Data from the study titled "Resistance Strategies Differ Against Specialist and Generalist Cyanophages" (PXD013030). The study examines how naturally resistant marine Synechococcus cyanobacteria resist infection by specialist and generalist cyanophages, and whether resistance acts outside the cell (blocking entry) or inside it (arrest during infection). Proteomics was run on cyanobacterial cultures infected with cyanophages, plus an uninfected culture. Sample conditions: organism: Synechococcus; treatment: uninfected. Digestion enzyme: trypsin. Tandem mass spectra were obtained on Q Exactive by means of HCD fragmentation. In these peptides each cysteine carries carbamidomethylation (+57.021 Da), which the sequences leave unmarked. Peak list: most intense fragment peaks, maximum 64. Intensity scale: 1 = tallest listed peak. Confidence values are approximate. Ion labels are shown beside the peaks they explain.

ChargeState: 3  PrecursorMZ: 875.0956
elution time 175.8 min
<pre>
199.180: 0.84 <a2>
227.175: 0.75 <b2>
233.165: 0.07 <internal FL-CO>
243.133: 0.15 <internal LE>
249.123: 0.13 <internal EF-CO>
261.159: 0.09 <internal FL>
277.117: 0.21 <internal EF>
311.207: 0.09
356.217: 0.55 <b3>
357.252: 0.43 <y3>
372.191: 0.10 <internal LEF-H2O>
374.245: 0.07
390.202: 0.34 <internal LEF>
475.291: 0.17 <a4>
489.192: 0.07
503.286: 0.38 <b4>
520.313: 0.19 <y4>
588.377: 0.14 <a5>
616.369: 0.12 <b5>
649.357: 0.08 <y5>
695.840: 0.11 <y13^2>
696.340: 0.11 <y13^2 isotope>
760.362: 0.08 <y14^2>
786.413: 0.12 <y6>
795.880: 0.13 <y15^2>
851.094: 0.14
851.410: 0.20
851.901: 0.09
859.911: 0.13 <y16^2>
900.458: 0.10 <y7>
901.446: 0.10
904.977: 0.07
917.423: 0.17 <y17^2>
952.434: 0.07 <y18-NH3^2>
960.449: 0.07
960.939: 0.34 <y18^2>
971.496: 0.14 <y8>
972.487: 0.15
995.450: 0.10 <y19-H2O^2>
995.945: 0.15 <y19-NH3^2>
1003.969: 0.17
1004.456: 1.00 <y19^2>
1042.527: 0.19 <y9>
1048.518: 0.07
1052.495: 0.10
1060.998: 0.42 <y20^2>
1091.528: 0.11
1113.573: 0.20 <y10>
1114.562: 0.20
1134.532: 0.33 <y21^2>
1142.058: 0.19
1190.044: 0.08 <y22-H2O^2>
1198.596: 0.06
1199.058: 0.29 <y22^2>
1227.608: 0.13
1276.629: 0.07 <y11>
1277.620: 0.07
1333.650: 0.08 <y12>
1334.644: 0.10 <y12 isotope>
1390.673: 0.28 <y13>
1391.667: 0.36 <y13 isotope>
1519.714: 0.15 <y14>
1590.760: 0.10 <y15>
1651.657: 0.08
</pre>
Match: LLEFLSSDQAQ(+0.98)GGYAAANHEYPLK - firm
Modifications: deamidation on Q11
Chemical formula: C118H175N29O39
Monoisotopic mass: 2622.2602 Da
Error: +1.8 ppm
Intensity explained: 82%
Stretches of unproven order: P22-K24